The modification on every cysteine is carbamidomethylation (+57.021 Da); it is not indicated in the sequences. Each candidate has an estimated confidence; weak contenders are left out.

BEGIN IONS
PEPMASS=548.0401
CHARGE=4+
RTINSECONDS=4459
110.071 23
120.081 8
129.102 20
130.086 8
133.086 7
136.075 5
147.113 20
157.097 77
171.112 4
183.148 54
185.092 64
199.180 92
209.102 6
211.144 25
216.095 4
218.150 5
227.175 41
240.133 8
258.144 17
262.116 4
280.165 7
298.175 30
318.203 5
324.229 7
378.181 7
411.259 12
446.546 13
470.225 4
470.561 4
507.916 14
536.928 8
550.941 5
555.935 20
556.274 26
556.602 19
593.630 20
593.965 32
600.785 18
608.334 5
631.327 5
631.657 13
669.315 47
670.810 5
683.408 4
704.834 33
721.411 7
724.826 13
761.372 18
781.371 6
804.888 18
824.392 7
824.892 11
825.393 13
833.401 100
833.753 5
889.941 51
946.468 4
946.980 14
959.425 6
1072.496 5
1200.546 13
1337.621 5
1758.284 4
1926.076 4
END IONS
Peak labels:
H immonium: 110.071
y1-H2O: 129.102
y1-NH3: 130.086
Y immonium: 136.075
y1: 147.113
a2: 157.097
internal-LG: 171.112
internal-PI-CO: 183.148
b2: 185.092
internal-IL-CO: 199.180
internal-AH: 209.102
internal-PI: 211.144
y2: 218.150
internal-IL: 227.175
internal-LGS-H2O: 240.133
internal-LGS: 258.144
b3-H2O: 280.165
b3: 298.175
internal-PIL: 324.229
y3: 378.181
b4: 411.259
y10³⁺: 446.546
y11³⁺: 470.225
y11³⁺ 13C: 470.561
y12³⁺: 507.916
y13³⁺: 536.928
y14³⁺: 555.935
y14³⁺ 13C: 556.274
y15³⁺: 593.630
y15³⁺ 13C: 593.965
y9²⁺: 600.785
y16³⁺: 631.327
y10²⁺: 669.315
y11²⁺: 704.834
y12²⁺: 761.372
y13²⁺: 804.888
y14-H2O²⁺: 824.392
y14-NH3²⁺: 824.892
y14-NH3²⁺ 13C: 825.393
y14²⁺: 833.401
y15²⁺: 889.941
y7: 959.425
y8: 1072.496
y10: 1337.621
Best hit: SPILLGSLAHQIYRMMCAK
Confidence: very strong
Close rivals: none found
Chemical formula: C96H161N27O25S3 | Error: -0.3 ppm | Backbone bonds with an ion: 14 of 18 | Source protein: 3-hydroxyisobutyrate dehydrogenase, mitochondrial (HIBADH, P31937) | Protein's organism: Homo sapiens | Precursor neutral mass: 2188.131 Da

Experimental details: The sample was obtained from Homo sapiens. Sample details: material: ejaculated spermatozoa. Proteins were digested with trypsin. Note that fragmentation was by HCD.